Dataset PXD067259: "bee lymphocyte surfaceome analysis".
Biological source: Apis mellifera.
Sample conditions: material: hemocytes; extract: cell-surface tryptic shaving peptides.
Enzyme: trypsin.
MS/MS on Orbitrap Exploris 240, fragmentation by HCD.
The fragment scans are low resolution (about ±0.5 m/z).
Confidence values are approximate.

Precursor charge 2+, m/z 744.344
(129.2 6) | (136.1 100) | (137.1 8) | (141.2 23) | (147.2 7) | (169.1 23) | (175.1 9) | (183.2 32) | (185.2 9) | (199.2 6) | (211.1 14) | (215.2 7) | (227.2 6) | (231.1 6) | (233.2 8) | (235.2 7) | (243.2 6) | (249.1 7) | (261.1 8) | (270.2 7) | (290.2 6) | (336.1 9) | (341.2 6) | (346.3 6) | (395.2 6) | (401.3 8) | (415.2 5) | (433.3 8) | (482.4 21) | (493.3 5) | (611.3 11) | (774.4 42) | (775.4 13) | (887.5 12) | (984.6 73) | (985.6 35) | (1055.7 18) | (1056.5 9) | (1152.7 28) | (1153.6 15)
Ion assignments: {"175.1": "y1 +R", "395.2": "y3 +YG", "482.4": "y4 +S", "611.3": "y5 +E", "774.4": "y6 +Y", "887.5": "y7 +I", "984.6": "y8 +P", "1055.7": "y9 +A", "1152.7": "y10 +P", "336.1": "b3 +GDY", "433.3": "b4 +P", "215.2": "y2-NH3", "415.2": "b4-H2O", "136.1": "Y immonium", "775.4": "y6 isotope", "985.6": "y8 isotope", "1056.5": "y9 isotope", "1153.6": "y10 isotope"}
Assignment: GDYPAPIYESYGR
Conf.: 0.99
Not ruled out: none close
Modified residues: none
Calculated monoisotopic mass: 1486.6729 Da
Bond coverage: 9 of 12
Species: Apis mellifera
Specificity: one end was not made by the enzyme
Residues whose order the peaks leave open: G1-Y3, Y11-G12